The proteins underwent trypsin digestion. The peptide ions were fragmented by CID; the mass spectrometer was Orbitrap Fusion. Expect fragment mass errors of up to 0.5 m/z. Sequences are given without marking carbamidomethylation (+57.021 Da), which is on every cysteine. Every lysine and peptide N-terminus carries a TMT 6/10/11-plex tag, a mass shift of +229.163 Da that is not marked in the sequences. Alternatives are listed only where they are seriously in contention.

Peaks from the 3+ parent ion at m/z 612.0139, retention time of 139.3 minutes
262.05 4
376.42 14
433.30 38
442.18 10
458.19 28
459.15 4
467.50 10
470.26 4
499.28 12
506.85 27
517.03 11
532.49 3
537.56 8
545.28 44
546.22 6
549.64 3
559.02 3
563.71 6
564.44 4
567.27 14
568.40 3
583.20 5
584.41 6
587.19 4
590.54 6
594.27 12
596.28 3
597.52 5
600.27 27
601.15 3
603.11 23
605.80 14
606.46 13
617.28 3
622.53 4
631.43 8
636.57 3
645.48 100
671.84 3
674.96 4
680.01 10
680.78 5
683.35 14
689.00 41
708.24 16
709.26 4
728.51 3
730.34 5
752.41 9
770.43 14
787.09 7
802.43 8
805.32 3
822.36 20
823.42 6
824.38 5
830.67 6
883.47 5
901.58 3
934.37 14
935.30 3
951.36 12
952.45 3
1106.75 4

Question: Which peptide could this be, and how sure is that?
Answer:
* GLVIASLENYSPVSR | high

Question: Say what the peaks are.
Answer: [(645.48, "b10^2"), (545.28, "y5"), (689.00, "b11^2"), (433.30, "b7-H2O^2"), (458.19, "y4"), (506.85, "b8^2"), (822.36, "y7"), (708.24, "y6"), (934.37, "y8-NH3"), (567.27, "y10-H2O^2"), (683.35, "b5"), (770.43, "b6"), (499.28, "b3"), (594.27, "b4-H2O"), (951.36, "y8"), (680.01, "b11-H2O^2"), (442.18, "b7^2"), (752.41, "b6-H2O"), (584.41, "a4"), (546.22, "y5 M+1"), (823.42, "y7 M+1"), (883.47, "b7"), (709.26, "y6 M+1"), (459.15, "y4 M+1"), (262.05, "y2"), (952.45, "y8 M+1"), (805.32, "y7-NH3"), (935.30, "y8-NH3 M+1")]

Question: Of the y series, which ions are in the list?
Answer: y2, y4, y5, y6, y7 and y8.

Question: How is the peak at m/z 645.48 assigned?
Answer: The identity of the m/z 645.48 peak is b10^2: the first 10 residues (GLVIASLENY), charge 2+.

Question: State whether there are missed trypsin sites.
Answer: No.